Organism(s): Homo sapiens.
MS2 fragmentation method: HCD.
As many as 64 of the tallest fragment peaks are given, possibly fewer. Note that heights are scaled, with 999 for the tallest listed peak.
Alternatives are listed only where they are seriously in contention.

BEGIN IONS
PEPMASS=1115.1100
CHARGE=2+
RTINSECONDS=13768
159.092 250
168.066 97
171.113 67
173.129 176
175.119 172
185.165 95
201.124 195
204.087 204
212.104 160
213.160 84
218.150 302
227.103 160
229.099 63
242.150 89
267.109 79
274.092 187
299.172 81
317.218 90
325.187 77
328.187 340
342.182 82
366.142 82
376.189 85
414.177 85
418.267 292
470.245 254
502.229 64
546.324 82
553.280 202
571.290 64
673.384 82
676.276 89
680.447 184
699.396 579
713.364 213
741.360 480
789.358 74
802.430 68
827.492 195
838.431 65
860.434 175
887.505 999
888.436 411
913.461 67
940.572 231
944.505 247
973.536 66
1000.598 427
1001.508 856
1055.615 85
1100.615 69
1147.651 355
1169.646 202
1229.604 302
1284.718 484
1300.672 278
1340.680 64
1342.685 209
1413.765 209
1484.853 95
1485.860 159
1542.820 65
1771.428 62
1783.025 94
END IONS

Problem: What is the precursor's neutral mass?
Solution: 2228.205 Da, i.e. (m/z − 1.00728) × 2.

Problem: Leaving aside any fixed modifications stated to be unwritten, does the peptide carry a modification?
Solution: No, nothing to report.

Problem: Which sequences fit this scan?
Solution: NVKVLDFEHFLPMLQTVAK, 99%

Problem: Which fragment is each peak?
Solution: 218.15 y2 +AK, 317.22 y3 +V, 418.27 y4 +T, 546.32 y5 +Q, 887.51 y8 +PML, 1000.60 y9 +L, 1147.65 y10 +F, 1284.72 y11 +H, 1413.77 y12 +E, 838.43 y14++ +DF, 944.51 y16++ +VL, 201.12 y2-NH3, 1542.82 y13-H2O, 325.19 b3-NH3, 328.19 internal VLD, 376.19 internal LDF, 414.18 internal FEH, 470.25 internal PMLQ, 571.29 internal PMLQT

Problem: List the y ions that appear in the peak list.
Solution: y2, y3, y4, y5, y8, y9, y10, y11, y12, y14 and y16.

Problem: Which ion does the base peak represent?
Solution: Ion: y8. m/z: 887.505. Corresponds to the last 8 residues (PMLQTVAK), charge 1+.

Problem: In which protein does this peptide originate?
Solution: Myosin light polypeptide 6 (MYL6, P60660), residues 61 to 79.